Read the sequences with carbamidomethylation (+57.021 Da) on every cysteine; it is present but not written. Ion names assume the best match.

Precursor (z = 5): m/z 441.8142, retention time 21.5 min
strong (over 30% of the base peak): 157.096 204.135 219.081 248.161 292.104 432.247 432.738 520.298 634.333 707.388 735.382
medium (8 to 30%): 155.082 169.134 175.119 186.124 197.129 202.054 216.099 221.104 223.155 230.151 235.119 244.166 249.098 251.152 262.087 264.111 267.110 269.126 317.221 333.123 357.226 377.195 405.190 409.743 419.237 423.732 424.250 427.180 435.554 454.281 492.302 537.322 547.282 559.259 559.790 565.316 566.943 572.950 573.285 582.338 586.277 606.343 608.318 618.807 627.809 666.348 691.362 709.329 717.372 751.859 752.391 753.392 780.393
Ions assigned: 204.135 is y2; 317.221 is y3; 454.281 is y4; 582.338 is y5; 735.382 is y6; 627.809 is y12++; 572.950 is y16+++; 157.096 is b2; 586.277 is b6; 186.124 is y2-H2O; 565.316 is y5-NH3; 751.859 is y14-H2O++; 573.285 is y16+++ isotope
Interpretation: GVAM[Oxidation]NPVEHPHGGGNH[Oxidation]QHIGK
P(correct): 25%
Precursor neutral mass: 2204.035 Da

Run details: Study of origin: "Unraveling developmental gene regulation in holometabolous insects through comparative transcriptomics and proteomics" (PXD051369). The origin of the sample is Bombyx mori. The sample: material: whole animal; time: pupa, day 3 post-pupation; stage: pupa. enzyme=trypsin. Note that the data were acquired on Orbitrap Exploris 480 with HCD fragmentation.